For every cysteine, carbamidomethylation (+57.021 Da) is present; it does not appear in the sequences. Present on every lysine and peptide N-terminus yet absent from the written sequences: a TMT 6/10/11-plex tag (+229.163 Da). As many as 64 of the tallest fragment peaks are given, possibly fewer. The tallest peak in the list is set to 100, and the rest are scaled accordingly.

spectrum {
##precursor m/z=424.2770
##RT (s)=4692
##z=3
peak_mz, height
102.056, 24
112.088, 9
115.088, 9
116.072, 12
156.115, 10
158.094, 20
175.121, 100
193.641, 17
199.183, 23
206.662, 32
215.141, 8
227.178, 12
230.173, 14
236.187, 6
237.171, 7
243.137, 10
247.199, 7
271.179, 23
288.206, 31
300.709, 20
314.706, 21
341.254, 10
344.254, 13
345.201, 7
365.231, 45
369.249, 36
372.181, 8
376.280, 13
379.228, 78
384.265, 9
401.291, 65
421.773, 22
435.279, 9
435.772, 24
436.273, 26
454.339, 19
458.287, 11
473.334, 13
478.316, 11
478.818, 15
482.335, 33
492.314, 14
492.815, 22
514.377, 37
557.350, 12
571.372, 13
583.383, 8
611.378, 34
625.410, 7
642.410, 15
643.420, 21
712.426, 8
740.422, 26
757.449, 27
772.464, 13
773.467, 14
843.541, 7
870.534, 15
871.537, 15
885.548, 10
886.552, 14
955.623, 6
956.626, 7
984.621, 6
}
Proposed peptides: {"RIEEILIR": 0.99}
Share of listed intensity explained: 63%
Bond coverage: 7 of 7
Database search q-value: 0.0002
Species: Desulfitobacterium hafniense
Residues the ladder does not order: none
Fragment assignments: 175.121 -> y1, 288.206 -> y2, 401.291 -> y3, 514.377 -> y4, 643.420 -> y5, 772.464 -> y6, 885.548 -> y7, 193.641 -> b1(2+), 314.706 -> b3(2+), 757.449 -> b4, 379.228 -> b4(2+), 870.534 -> b5, 435.772 -> b5(2+), 492.314 -> b6(2+), 158.094 -> y1-17, 271.179 -> y2-17, 384.265 -> y3-17, 625.410 -> y5-18, 482.335 -> b2-17, 611.378 -> b3-17, 740.422 -> b4-17, 199.183 -> IL-28 internal, 215.141 -> IE-28 internal, 227.178 -> IL internal, 243.137 -> IE internal, 372.181 -> IEE internal, 102.056 -> immonium E, 112.088 -> immonium R-17, 230.173 -> tag ion, 436.273 -> b5(2+)+i, 871.537 -> b5+i

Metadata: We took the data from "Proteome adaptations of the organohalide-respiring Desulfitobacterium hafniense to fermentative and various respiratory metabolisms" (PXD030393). The biological source of the sample is Desulfitobacterium hafniense DCB-2. Conditions of this sample: strain: DCB-2; material: cells; extract: OFF-Gel peptide fraction; fraction: 07. Peptides were produced with trypsin as the protease. MS2 spectra: HCD, acquired on Orbitrap Fusion Lumos.